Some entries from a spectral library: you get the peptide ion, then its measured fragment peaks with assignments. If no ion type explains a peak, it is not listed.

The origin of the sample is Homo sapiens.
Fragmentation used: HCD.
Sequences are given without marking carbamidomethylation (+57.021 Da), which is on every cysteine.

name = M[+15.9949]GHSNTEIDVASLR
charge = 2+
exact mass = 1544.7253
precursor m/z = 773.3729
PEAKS
110.07 | 392 immonium H
158.09 | 27 y1-NH3
175.12 | 176 y1
195.09 | 35 GH internal
225.10 | 135 HS internal
278.13 | 139 b3-CH4SO
288.20 | 20 y2
324.11 | 110 b3-H2O
339.14 | 32 HSN internal
342.12 | 141 b3
358.21 | 22 y3-NH3
365.16 | 64 b4-CH4SO
375.24 | 73 y3
429.16 | 34 b4
429.25 | 18 y4-NH3
446.27 | 100 y4
479.20 | 32 b5-CH4SO
525.20 | 21 b5-H2O
528.32 | 23 y5-NH3
543.20 | 54 b5
545.34 | 1000 y5
580.25 | 24 b6-CH4SO
660.37 | 126 y6
662.34 | 33 y12-H2O²⁺
709.29 | 81 b7-CH4SO
741.37 | 18 precursor-CH4SO²⁺
755.28 | 24 b7-H2O
756.27 | 19 b7-NH3
902.49 | 122 y8
1003.55 | 171 y9
1100.55 | 64 y10-NH3
1117.58 | 201 y10
1186.61 | 76 y11-H2O
1204.62 | 346 y11
END
Confidence: 99%

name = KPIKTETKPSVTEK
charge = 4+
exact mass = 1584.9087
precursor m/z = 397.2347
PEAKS
129.10 | 1000 y1-H2O
130.09 | 123 y1-NH3
147.11 | 143 y1
226.16 | 39 b2
276.16 | 51 y2
330.68 | 122 y6²⁺
339.24 | 62 b3
377.20 | 168 y3
399.74 | 40 b7²⁺
476.27 | 46 y4
486.61 | 83 y13³⁺
514.25 | 46 PSVTE internal
560.30 | 66 y10²⁺
563.30 | 92 y5
624.35 | 146 y11²⁺
642.34 | 52 y6-H2O
660.36 | 318 y6
670.38 | 39 PIKTET internal
788.46 | 34 y7
889.50 | 38 y8
1119.58 | 48 y10
END
Confidence: 99%